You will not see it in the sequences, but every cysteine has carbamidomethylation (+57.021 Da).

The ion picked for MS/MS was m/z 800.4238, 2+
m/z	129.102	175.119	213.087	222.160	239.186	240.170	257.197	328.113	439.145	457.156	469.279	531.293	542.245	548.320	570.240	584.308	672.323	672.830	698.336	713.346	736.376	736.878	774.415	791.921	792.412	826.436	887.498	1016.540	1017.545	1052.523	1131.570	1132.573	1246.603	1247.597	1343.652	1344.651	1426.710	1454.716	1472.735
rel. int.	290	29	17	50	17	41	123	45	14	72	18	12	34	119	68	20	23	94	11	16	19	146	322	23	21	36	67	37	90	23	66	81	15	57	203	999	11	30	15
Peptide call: KKPDDELPEPYLR
Confidence: secure, 99%
Molecular formula: C72H114N18O23
Monoisotopic mass: 1598.8304 Da
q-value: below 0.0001
Taxon: Sordaria macrospora
Observed mass: 1598.833 Da
Fragment annotation: y1 = 175.119; y4 = 548.320; y6 = 774.415; y7 = 887.498; y8 = 1016.540; y9 = 1131.570; y10 = 1246.603; y11 = 1343.652; y11(2+) = 672.323; y12(2+) = 736.376; b2 = 257.197; b4 = 469.279; b5 = 584.308; b6 = 713.346; b7 = 826.436; b9 = 1052.523; y4-17 = 531.293; y12-17 = 1454.716; b2-18 = 239.186; b2-17 = 240.170; PDD internal = 328.113; PDDE internal = 457.156; PDDEL internal = 570.240; y9 isotope = 1132.573

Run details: Taxon: Sordaria macrospora. Experimental condition: strain: R19027 (wild type); genotype: wild type; genome: PRJNA391581; material: mycelium; time: 7 days; medium: BMM liquid medium; method: trypsin digestion, pH 8. Proteins were digested with trypsin.